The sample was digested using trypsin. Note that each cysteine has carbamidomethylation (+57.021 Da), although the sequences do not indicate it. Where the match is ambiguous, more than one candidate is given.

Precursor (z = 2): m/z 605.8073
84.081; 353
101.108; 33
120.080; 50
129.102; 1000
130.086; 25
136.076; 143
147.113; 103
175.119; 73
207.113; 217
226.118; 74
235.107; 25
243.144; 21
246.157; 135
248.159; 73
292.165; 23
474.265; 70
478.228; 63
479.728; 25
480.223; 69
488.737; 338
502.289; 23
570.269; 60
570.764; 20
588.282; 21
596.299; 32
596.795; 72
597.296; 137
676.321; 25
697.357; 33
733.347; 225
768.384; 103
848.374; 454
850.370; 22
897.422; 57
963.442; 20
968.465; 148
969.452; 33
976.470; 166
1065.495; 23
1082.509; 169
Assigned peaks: 84.081 (imm K-17) | 101.108 (a1) | 120.080 (imm F) | 129.102 (y1-18) | 130.086 (y1-17) | 147.113 (y1) | 226.118 (b2-17) | 243.144 (b2) | 248.159 (y2) | 596.299 (y6) | 596.795 (parent-18^2) | 597.296 (parent-17^2) | 697.357 (y7) | 768.384 (y8) | 897.422 (y9) | 963.442 (b10) | 968.465 (y10) | 1065.495 (y11-17) | 1082.509 (y11)
Best hit: KNAEATGGSFTK
Est. probability: 99%
Elemental formula: C51H83N15O19
Error: +0.9 ppm
Share of listed intensity explained: 53%
Bonds covered: 8 of 11
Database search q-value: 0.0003
Order not shown by the fragments: G7-F10